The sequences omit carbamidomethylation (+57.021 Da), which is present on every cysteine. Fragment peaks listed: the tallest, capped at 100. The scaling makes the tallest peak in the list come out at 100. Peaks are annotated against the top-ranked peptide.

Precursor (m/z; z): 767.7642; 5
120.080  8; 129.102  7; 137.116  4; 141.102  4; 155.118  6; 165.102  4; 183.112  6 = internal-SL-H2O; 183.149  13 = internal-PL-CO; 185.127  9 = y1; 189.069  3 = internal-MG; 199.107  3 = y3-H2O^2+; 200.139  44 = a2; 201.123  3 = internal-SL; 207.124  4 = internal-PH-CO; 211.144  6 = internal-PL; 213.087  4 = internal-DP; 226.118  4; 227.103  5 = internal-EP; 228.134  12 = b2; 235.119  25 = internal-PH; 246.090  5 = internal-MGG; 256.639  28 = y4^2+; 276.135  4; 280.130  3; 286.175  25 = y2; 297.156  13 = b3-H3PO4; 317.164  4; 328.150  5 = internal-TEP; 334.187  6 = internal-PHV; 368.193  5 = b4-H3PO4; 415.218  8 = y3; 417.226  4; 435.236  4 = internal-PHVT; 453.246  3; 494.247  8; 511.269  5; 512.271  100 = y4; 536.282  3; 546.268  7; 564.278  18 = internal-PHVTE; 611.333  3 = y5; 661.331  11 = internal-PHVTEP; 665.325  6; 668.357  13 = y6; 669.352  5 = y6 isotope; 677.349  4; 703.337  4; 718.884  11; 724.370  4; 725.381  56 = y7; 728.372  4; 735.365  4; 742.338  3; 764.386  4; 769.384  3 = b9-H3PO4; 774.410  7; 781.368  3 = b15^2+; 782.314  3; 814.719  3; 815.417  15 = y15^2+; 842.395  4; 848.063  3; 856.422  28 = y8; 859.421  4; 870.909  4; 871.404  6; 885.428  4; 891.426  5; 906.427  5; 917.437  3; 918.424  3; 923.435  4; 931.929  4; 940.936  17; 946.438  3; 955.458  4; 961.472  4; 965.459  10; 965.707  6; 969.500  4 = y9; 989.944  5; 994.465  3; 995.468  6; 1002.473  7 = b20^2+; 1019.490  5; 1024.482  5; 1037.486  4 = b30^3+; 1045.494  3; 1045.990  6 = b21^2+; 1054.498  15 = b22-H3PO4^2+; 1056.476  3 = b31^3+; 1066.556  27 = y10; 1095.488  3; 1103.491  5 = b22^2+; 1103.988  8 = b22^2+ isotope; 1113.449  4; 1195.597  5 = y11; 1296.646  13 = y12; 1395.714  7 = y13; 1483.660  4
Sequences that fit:
1) NIS[Phospho]AGSLGSLLGHHHGQGAESDPHVTEPLMGGVPETR[Label:13C(6)15N(4)] (confidence 0.45)
2) NISAGS[Phospho]LGSLLGHHHGQGAESDPHVTEPLMGGVPETR[Label:13C(6)15N(4)] (confidence 0.20)
3) NISAGSLGS[Phospho]LLGHHHGQGAESDPHVTEPLMGGVPETR[Label:13C(6)15N(4)] (confidence 0.20)
4) NISAGSLGSLLGHHHGQGAES[Phospho]DPHVTEPLMGGVPETR[Label:13C(6)15N(4)] (confidence 0.10)
These differ only in where the modification sits.
Protein match: Anion exchange protein 2 (SLC4A2, P04920)
Organism: Homo sapiens
Precursor neutral mass: 3833.785 Da

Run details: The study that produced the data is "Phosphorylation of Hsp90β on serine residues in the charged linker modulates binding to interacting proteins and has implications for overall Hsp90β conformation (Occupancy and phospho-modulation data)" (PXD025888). Origin (species): Homo sapiens. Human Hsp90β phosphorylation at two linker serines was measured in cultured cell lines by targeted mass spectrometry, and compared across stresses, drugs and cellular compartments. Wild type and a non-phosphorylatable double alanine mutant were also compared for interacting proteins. Spectra from Orbitrap Fusion.